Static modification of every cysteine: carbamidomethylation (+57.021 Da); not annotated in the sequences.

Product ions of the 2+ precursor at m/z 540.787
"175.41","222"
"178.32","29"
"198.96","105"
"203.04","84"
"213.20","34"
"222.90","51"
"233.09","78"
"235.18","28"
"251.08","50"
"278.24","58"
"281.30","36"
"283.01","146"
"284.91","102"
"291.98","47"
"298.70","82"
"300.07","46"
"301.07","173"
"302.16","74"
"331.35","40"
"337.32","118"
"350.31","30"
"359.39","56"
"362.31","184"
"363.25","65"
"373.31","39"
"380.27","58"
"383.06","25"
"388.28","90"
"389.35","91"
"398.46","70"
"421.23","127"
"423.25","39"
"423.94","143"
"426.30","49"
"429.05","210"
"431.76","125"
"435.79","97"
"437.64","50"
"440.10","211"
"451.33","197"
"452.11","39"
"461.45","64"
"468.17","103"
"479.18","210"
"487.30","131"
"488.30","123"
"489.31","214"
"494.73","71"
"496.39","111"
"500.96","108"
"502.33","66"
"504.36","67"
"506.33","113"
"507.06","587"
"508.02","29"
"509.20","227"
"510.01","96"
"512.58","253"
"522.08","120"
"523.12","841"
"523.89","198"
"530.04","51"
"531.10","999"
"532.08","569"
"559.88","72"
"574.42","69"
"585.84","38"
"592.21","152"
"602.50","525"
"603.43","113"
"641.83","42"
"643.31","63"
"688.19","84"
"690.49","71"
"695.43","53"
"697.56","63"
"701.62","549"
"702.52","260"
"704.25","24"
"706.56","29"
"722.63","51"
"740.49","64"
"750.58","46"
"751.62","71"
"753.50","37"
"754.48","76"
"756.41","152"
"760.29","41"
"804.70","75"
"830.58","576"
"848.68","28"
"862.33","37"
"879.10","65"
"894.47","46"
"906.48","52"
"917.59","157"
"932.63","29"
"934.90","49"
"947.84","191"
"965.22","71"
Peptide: YSEVLNSLR
Confidence in the match: very strong, 99%
Other contenders: none in contention
Modifications: none
Calculated monoisotopic mass: 1079.5611 Da
Share of listed intensity explained: 27%
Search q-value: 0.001
Species: Serendipita vermifera
Neutral mass: 1079.559 Da
Ion assignments:
y1+	175.41
y4+	489.31
y5+	602.50
y6+	701.62
y7+	830.58
y8+	917.59
b2+	251.08
b3+	380.27
b4+	479.18
b5+	592.21
b6+	706.56
b8+	906.48
b2-H2O+	233.09
b3-H2O+	362.31
b5-H2O+	574.42
b3-H2O+ iso1	363.25
y5+ iso1	603.43
y6+ iso1	702.52

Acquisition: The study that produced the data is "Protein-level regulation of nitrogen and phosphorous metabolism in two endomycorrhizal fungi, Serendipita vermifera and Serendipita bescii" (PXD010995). Organism of origin: Serendipita vermifera MAFF 305830. The sample: method: 2D LC-MS/MS, LTQ Orbitrap. The enzyme used for digestion was trypsin. Low-resolution MS/MS; allow 0.5 m/z on fragment masses.